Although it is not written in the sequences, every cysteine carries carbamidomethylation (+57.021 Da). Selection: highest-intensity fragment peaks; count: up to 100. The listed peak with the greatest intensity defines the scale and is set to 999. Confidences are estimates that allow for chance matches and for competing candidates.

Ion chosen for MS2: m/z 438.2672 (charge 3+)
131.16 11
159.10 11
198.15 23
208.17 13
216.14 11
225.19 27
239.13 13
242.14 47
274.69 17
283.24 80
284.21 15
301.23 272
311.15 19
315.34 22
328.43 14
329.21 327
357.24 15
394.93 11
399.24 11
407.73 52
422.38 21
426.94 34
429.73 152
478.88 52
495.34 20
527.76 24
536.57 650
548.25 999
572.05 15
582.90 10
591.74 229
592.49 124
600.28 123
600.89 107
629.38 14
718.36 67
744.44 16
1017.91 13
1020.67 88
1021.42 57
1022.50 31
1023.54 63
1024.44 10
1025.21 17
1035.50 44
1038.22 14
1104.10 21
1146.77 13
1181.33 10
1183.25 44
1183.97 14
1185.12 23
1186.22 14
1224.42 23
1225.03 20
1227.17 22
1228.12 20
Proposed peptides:
1. LQDLVDK(+6.02)LQTK(+6.02)	45%
Explained peaks: 225.19 b2-NH3, 242.14 b2, 315.34 y5^2, 329.21 a3, 422.38 y7^2, 478.88 y8^2, 495.34 y4, 536.57 y9^2, 591.74 y10-H2O^2 or y10-NH3^2, 600.28 y10^2

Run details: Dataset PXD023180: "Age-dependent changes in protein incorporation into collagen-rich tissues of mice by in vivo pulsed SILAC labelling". Organism of origin: Mus musculus. The sample: treatment: pulsed SILAC heavy lysine diet. The proteins had been digested by trypsin. Fragmentation method: CID. Low-resolution MS/MS; allow 0.5 m/z on fragment masses.